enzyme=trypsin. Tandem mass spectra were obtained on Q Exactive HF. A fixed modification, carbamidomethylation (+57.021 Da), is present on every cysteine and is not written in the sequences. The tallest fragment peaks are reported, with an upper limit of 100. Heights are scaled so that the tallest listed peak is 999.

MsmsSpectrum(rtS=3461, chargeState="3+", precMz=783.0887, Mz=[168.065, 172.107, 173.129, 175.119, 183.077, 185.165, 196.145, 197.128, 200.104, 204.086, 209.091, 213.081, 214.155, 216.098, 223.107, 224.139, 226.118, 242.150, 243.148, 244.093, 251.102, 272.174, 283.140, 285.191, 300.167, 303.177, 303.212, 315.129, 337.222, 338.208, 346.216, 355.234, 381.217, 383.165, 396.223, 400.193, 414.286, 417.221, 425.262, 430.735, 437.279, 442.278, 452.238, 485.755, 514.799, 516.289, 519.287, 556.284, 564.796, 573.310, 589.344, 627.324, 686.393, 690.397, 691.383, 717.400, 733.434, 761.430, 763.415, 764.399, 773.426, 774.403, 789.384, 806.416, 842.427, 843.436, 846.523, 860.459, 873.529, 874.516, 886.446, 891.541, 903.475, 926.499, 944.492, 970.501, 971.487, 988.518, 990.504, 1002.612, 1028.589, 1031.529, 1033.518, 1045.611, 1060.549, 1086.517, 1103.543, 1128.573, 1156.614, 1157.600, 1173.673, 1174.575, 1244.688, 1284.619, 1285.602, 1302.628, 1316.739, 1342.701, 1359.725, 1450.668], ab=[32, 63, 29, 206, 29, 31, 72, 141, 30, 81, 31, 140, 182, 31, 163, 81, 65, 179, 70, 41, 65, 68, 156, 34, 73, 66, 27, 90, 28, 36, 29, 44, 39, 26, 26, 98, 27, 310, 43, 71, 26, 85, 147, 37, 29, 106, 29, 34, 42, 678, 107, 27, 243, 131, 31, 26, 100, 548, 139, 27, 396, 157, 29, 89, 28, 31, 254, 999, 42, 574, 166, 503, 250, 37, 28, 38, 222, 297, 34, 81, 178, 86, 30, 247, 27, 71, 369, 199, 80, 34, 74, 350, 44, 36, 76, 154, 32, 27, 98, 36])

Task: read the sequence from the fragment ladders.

The precursor's neutral mass is 2346.244 Da, given m/z 783.0887 and charge 3+.

y ladder, read from the C-terminal end, beginning with water plus a proton (19.018):
y1 175.119: +156.101 = R
y2 303.177: +128.058 = Q
y3 417.221: +114.044 = N
y4 516.289: +99.068 = V
y5 573.310: +57.021 = G
y6 686.393: +113.083 = L/I
y7 773.426: +87.033 = S
y8 860.459: +87.033 = S
y9 988.518: +128.059 = Q
y10 1103.543: +115.025 = D
y11 1174.575: +71.032 = A
y12 1302.628: +128.053 = Q
Mass difference, last y ion to MH+: 1044.62 = a stretch of undetermined residues

Series: b; read from: N-terminus; start: a proton (1.007):
b 442.278: +441.271 = a stretch of undetermined residues
b 589.344: +147.066 = F
b 690.397: +101.053 = T
b 761.430: +71.033 = A
b 874.516: +113.086 = L/I
b 1045.611: +171.095 = K(+43.01)
b 1173.673: +128.062 = Q
b 1359.725: +186.052 = possibly A + D, or E + G (order not shown)

Putting the steps together: [gap 441.271]FTALK(+43.01)QADQSSLGVNQR. This is not a full sequence. L = Leu or Ile.

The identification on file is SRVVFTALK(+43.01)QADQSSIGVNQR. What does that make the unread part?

SRVV accounts for the 441.271 gap (calc. 441.270).
Total: 2346.240 Da calculated, 2346.244 Da from the precursor.

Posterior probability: 0.90
Fragment ions:
172.107 → b3 2+
175.119 → y1
200.104 → int(QA)
216.098 → int(QS)
244.093 → int(DQ)
272.174 → int(K(+43.01)Q-CO)
285.191 → int(LK(+43.01))
300.167 → int(K(+43.01)Q)
303.177 → y2
315.129 → int(QAD)
381.217 → b7 2+
400.193 → y3-NH3
417.221 → y3
430.735 → y8 2+
442.278 → b4
485.755 → y9-H2O 2+
514.799 → b9-NH3 2+
516.289 → y4
556.284 → y5-NH3
573.310 → y5
589.344 → b5
686.393 → y6
690.397 → b6
733.434 → a7
761.430 → b7
773.426 → y7
843.436 → y8-NH3
846.523 → a8
860.459 → y8
874.516 → b8
944.492 → y17-H2O 2+
970.501 → y9-H2O
971.487 → y9-NH3
988.518 → y9
1028.589 → b9-NH3
1045.611 → b9
1086.517 → y10-NH3
1103.543 → y10
1173.673 → b10
1174.575 → y11
1284.619 → y12-H2O
1285.602 → y12-NH3
1302.628 → y12
1342.701 → b12-NH3
1359.725 → b12